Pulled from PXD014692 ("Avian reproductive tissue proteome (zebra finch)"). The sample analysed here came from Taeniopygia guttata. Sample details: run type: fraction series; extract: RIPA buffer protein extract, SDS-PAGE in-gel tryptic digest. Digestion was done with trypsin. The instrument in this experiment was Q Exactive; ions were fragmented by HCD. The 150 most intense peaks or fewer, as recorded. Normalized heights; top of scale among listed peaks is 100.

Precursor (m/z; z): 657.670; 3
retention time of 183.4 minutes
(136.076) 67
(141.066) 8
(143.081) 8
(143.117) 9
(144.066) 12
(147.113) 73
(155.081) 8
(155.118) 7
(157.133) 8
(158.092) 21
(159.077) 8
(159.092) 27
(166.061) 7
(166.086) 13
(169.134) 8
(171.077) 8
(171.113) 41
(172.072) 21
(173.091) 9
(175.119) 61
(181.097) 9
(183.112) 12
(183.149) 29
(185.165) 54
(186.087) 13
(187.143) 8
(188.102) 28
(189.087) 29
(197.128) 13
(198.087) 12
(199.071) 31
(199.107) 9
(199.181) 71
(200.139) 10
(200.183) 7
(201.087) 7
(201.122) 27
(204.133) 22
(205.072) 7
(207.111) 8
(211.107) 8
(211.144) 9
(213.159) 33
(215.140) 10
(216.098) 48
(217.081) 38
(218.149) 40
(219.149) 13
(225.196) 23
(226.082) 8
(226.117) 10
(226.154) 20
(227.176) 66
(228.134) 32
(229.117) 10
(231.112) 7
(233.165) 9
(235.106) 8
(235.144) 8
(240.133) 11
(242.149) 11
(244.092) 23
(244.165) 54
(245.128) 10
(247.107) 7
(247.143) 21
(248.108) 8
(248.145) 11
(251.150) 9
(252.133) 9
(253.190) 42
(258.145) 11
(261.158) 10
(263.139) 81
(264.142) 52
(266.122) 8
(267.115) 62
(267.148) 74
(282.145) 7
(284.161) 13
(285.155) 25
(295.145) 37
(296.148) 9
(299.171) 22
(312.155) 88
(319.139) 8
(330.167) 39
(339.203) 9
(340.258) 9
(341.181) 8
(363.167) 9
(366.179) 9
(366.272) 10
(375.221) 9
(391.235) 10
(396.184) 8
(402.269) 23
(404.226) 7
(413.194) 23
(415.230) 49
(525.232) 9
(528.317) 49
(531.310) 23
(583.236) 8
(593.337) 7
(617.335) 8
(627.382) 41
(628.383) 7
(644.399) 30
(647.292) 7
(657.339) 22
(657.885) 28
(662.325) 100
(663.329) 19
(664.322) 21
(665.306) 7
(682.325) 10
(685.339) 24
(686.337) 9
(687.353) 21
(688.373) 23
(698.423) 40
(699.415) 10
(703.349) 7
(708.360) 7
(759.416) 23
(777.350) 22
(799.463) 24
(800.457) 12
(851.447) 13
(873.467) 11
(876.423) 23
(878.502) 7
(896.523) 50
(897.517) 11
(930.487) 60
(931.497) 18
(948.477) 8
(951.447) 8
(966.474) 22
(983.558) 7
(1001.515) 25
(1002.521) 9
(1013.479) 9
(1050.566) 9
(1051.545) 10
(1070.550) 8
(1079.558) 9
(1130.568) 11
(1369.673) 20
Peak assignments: 147.113 is y1; 218.149 is y2; 402.269 is y4; 531.310 is y5; 644.399 is y6; 759.416 is y7; 873.467 is y8; 930.487 is y9; 1001.515 is y10; 1130.568 is y11; 217.081 is b2; 330.167 is b3; 200.139 is y2-H2O; 201.122 is y2-NH3; 627.382 is y6-NH3; 199.071 is b2-H2O; 312.155 is b3-H2O; 189.087 is a2; 285.155 is int(VQG); 299.171 is int(QGL); 628.383 is y6-NH3 isotope; 931.497 is y9 isotope; 1002.521 is y10 isotope
Peptide call: DTIVQGLNEAGNDLEAIAK, 0.99
Molecular formula: C83H139N23O32 | Matched intensity: 22% | Backbone bonds with an ion: 12 of 18 | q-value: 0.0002 | Observed mass: 1969.988 Da | Order not fixed by the main ion series: D1-T2, V4-N8, A16-I17